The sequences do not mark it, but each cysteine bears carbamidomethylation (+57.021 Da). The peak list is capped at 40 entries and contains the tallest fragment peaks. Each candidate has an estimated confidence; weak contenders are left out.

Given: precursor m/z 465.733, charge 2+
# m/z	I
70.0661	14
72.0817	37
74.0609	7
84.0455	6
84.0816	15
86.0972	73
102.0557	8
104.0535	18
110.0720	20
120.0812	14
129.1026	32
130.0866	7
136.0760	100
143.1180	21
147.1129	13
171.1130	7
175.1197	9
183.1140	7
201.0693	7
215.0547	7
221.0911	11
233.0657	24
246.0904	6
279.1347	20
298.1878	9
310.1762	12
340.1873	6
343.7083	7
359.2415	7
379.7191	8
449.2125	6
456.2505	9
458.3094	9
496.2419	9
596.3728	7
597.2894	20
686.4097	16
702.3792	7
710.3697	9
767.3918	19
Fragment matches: Imm-T 74.0609 | Imm-E-18 84.0455 | Imm-K-17 84.0816 | Imm-L/I 86.0972 | Imm-E 102.0557 | y1-18 129.1026 | y1-17 130.0866 | Imm-Y 136.0760 | int. GI-28 143.1180 | y1 147.1129 | int. GI 171.1130 | b2 221.0911 | y2 310.1762 | y4 496.2419 | y5 597.2894 | y6 710.3697 | y7 767.3918
Matches:
#1 YGITGEYK: very strong
Mods: none | Chemical formula: C43H63N9O14 | Calculated mass: 929.4494 Da | Share of listed intensity explained: 57% | Species: Saccharomyces cerevisiae | Order not fixed by the main ion series: G5-E6

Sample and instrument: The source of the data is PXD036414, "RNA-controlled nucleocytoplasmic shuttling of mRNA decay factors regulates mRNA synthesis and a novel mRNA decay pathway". The specimen is from Saccharomyces cerevisiae. Cleaved with trypsin. The instrument was Q Exactive, and the fragmentation method was HCD.